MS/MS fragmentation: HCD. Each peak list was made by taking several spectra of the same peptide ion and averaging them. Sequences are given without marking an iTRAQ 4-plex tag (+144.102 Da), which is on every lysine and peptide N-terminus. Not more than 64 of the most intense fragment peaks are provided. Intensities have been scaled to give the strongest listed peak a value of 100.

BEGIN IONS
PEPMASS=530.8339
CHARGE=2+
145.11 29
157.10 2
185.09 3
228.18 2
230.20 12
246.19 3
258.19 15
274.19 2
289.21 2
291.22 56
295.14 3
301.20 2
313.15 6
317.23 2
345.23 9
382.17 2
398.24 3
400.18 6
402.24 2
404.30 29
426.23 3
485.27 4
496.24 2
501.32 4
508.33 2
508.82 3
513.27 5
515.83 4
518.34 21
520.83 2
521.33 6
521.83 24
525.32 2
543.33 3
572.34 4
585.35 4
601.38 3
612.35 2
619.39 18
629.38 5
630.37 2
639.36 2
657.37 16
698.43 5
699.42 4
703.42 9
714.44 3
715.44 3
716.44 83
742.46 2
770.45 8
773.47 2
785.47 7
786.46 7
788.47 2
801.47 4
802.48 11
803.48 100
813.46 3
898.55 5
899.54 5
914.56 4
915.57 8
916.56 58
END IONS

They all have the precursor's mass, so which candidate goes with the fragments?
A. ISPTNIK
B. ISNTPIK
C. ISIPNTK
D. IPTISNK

A

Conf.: 99%
Fragment annotation:
  291.22 y1 +K
  404.30 y2 +I
  518.34 y3 +N
  619.39 y4 +T
  716.44 y5 +P
  803.48 y6 +S
  402.24 y6^2
  258.19 b1 +I
  345.23 b2 +S
  543.33 b4 +PT
  657.37 b5 +N
  770.45 b6 +I
  274.19 y1-NH3
  501.32 y3-NH3
  601.38 y4-H2O
  698.43 y5-H2O
  699.42 y5-NH3
  785.47 y6-H2O
  786.46 y6-NH3
  525.32 b4-H2O
  639.36 b5-H2O
  230.20 a1
  317.23 a2
  629.38 a5
  742.46 a6
  521.83 parent-H2O^2
  157.10 SP-CO internal
  185.09 SP internal
  295.14 PTN-H2O internal
  313.15 PTN internal
  400.18 SPTN internal
  426.23 PTNI internal
  145.11 intact tag